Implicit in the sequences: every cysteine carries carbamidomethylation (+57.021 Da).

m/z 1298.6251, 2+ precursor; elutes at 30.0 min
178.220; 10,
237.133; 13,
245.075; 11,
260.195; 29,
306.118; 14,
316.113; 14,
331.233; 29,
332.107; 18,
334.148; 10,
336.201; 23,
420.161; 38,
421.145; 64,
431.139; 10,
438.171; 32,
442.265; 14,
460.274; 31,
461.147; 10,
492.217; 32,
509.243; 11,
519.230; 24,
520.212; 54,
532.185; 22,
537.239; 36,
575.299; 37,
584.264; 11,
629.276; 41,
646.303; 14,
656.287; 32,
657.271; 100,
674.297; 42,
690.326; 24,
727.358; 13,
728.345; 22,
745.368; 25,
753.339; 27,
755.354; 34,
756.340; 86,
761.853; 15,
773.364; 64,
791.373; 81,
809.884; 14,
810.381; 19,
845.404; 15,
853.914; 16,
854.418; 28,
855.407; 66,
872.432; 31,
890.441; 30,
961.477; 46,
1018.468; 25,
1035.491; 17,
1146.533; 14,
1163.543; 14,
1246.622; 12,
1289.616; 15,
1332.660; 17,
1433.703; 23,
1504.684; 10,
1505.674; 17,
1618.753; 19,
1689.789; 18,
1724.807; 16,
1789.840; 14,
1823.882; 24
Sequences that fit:
* QGHDVHVVYQTSGNIAVTDDEALK (confident, 99%)
Explained intensity: 88% | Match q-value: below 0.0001 | Protein's organism: Flavobacterium johnsoniae | Neutral mass: 2595.236 Da | Residues the ladder does not order: Q1-D4, S12-N14, L23-K24
Ion assignments: y2 at 260.20, y3 at 331.23, y4 at 460.27, y5 at 575.30, y6 at 690.33, y7 at 791.37, y8 at 890.44, y9 at 961.48, y13 at 1332.66, y14 at 1433.70, y17 at 1823.88, b4 at 438.17, b5 at 537.24, b6 at 674.30, b7 at 773.36, b8 at 872.43, b9 at 1035.49, b10 at 1163.54, b14^2 at 761.85, b16^2 at 853.91, y4-18 at 442.27, b3-17 at 306.12, b4-18 at 420.16, b4-17 at 421.15, b5-18 at 519.23, b5-17 at 520.21, b6-18 at 656.29, b6-17 at 657.27, b7-18 at 755.35, b7-17 at 756.34, b8-18 at 854.42, b8-17 at 855.41, b9-17 at 1018.47, b10-17 at 1146.53, b14-18 at 1504.68, b14-17 at 1505.67, b14-17^2 at 753.34, b15-17 at 1618.75, b15-17^2 at 809.88, b16-17 at 1689.79, b16-17^2 at 845.40, a5 at 509.24, a6 at 646.30, a7 at 745.37, parent-18^2 at 1289.62, int(VH) at 237.13, int(DE) at 245.08, int(DEA) at 316.11, int(TDD) at 332.11, int(VHV) at 336.20, int(DDEA) at 431.14, int(TDDE) at 461.15, b15-17^2 isotope at 810.38

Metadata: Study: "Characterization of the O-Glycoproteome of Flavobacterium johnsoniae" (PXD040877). Sample source (organism): Flavobacterium johnsoniae UW101. Sample conditions: strain: UW101; material: soluble fraction; extract: SDS-PAGE gel bands, trypsin digest. The proteins had been digested by trypsin. The peptides were measured on Orbitrap Fusion Lumos.